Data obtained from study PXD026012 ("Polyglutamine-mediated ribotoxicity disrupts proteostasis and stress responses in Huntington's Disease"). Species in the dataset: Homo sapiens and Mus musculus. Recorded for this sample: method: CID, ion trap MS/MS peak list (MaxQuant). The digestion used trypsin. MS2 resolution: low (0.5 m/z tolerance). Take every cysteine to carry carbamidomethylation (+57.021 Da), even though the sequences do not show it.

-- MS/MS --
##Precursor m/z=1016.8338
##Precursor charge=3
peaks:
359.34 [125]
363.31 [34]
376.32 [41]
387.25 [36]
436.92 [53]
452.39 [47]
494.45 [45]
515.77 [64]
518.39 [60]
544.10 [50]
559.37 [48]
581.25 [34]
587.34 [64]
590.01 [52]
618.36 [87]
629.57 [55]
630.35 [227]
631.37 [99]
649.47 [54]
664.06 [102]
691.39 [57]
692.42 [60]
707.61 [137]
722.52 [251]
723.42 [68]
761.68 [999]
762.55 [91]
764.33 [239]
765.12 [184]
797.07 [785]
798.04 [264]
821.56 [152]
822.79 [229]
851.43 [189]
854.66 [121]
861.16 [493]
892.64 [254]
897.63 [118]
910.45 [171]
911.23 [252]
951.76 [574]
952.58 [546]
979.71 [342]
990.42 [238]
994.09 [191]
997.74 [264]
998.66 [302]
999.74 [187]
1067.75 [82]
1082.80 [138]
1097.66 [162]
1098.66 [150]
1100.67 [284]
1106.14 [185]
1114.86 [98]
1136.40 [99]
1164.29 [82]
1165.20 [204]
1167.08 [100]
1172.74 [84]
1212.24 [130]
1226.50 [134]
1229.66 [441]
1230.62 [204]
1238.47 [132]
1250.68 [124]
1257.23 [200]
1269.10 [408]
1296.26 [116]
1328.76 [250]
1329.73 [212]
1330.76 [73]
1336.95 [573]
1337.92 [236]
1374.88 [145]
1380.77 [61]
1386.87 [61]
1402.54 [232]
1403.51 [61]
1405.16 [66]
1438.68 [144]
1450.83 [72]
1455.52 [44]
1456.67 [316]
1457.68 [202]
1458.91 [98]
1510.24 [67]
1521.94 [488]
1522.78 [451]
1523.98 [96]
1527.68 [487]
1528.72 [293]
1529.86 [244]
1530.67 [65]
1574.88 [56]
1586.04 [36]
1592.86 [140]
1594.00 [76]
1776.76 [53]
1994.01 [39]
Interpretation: no peptide assigned
Measured neutral mass: 3047.480 Da